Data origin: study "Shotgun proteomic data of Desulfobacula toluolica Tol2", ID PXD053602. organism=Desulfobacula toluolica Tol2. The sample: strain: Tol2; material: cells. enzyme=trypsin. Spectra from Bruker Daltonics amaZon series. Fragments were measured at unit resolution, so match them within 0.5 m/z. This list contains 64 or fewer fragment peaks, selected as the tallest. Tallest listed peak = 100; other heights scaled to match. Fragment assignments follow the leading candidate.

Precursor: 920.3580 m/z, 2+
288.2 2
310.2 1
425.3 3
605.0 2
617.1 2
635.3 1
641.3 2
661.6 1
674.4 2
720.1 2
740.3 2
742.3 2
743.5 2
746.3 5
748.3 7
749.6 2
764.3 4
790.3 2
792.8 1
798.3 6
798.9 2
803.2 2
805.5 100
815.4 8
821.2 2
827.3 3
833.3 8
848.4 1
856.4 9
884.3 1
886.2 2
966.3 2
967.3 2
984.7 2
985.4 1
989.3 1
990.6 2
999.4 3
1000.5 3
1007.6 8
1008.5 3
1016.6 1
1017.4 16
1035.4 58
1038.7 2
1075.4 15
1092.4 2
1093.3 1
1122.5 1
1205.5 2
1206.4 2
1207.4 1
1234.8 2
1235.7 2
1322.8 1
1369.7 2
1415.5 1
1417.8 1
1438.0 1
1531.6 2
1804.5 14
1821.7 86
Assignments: 425.3: y3, 641.3: y5, 856.4: y7, 798.3: y13 2+, 764.3: b6, 617.1: b5-H2O, 746.3: b6-H2O, 803.2: b7-H2O
Proposed peptide: EDVQYEGYNTDTDYK
Reliability: 90%
Mods: none | Calculated mass: 1838.7483 Da | Share of listed intensity explained: 8% | Cleavages seen: 5 of 14 | From protein: KorA: 2-oxoglutarate synthase, alpha subunit (2-ketoglutarate oxidoreductase alpha chain) (korA, K0N453) | Taxon: Desulfobacula toluolica | Precursor neutral mass: 1838.701 Da | Order not fixed by the main ion series: E1-D2, V3-E6, G7-Y8, N9-T10, D11-T12, D13-K15